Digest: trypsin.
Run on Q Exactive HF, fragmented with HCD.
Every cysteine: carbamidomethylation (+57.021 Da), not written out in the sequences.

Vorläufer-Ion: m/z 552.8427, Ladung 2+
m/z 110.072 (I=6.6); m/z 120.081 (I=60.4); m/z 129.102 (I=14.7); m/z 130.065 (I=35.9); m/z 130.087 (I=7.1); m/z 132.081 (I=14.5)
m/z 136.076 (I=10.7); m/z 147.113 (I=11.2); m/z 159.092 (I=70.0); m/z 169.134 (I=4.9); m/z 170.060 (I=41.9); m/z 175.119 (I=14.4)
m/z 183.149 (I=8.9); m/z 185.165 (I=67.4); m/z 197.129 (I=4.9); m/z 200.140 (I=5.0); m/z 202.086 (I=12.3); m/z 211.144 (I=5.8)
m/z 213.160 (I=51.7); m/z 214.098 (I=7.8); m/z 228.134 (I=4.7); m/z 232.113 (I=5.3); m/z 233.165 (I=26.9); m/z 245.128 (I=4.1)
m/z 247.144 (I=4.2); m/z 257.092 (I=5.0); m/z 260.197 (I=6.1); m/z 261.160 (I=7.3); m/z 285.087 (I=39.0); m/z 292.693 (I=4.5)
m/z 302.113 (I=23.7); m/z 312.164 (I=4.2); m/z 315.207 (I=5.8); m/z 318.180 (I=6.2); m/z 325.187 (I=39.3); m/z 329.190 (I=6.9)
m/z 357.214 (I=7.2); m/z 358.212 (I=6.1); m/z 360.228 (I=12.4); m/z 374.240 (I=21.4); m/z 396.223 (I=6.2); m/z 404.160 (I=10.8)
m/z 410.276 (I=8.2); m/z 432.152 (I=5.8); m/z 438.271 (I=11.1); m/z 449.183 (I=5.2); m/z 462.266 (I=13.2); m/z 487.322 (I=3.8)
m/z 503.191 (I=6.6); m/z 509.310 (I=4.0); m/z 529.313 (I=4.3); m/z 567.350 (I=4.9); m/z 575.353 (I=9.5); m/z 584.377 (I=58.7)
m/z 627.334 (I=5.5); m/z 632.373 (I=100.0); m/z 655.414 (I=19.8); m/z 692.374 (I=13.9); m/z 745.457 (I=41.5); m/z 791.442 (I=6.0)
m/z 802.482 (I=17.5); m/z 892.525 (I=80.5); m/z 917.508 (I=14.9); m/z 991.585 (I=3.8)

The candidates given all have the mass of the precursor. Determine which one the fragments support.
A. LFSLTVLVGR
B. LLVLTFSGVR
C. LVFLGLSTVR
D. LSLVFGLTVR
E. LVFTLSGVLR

LVFLGLSTVR, choice C. Matched b and y ions stand at 3 for A, 2 for B, 9 for C, 2 for D and 6 for E.

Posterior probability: 99%
Ions assigned: y6 = 632.37, y8 = 892.53, a2 = 185.17, Imm-F = 120.08, b2 = 213.16, y7 = 745.46, y1 = 175.12, y4 = 462.27, b3 = 360.23, y5 = 575.35, FLG internal = 318.18, y3-NH3 = 358.21, y9 = 991.59
Probable co-eluting peptide: WDFAPINIK/2 at m/z 552.30, with y1 = 147.11, y2 = 260.20, b2 = 302.11, y3 = 374.24, b3 = 449.18, y4 = 487.32, y5 = 584.38, y6 = 655.41, y7 = 802.48, y8 = 917.51